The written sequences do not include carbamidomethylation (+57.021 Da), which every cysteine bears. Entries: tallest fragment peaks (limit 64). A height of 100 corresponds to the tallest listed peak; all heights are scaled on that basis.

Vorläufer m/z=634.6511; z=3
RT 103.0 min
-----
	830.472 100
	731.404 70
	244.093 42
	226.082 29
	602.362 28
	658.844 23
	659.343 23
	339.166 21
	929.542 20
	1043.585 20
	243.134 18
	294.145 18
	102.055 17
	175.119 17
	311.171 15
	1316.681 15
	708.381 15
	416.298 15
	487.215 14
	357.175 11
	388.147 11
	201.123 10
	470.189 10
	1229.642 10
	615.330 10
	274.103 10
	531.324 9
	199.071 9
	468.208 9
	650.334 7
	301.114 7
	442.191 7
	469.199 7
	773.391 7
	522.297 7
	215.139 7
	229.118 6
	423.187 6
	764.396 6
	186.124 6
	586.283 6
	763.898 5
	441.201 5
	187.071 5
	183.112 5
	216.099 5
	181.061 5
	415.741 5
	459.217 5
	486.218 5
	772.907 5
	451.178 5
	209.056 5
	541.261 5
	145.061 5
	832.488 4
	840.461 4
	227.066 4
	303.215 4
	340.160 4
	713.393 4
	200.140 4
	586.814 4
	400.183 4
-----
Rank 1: ENLEVSGENVVEADLKR isolated at M+1
Reliability: 30%
Fragment matches: a1 (102.055), internal SG (145.061), y1 (175.119), internal GE (187.071), y3-NH3++ (200.140), internal EV-CO (201.123), internal LE-CO (215.139), a2 (216.099), b2-H2O (226.082), b2-NH3 (227.066), internal EV (229.118), internal LE (243.134), b2 (244.093), internal SGE (274.103), internal GEN (301.114), y2 (303.215), b3-H2O (339.166), b3 (357.175), internal SGEN (388.147), internal GENV (400.183), y7++ (415.741), y3 (416.298), b4-H2O (468.208), b4 (486.218), y9++ (522.297), y4 (531.324), y10++ (586.814), y5 (602.362), y11++ (615.330), y12-NH3++ (650.334), y12++ (658.844), y12++ M+1 (659.343), y13++ (708.381), y6-H2O (713.393), y6 (731.404), y14-H2O++ (763.898), y14-H2O++ M+1 (764.396), y14++ (772.907), y7 (830.472), y8 (929.542), y9 (1043.585), y11 (1229.642), y12 (1316.681)

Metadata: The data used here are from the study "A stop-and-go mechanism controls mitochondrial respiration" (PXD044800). Sample species: Saccharomyces cerevisiae. The digestion used trypsin. Mass spectrometer: Orbitrap Exploris 480.